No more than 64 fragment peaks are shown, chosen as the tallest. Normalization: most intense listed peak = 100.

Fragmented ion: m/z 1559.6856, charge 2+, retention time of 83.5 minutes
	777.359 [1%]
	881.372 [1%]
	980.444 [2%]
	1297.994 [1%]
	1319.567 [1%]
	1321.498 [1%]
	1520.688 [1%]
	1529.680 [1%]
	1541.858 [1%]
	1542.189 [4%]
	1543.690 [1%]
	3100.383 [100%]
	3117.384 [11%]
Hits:
1. TLYEMELSQMQSHASDTSVVLSM[Dioxidation]DNNR | doubtful
Fragment assignments: y7 = 881.372 | y8 = 980.444

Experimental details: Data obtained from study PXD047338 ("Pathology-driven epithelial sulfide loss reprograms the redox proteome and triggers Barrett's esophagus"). The sample was prepared from Homo sapiens. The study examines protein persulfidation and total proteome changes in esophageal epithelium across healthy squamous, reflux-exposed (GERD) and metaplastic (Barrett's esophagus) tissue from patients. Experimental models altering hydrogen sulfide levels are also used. Peptides were produced with trypsin as the protease. Run on timsTOF Pro 2.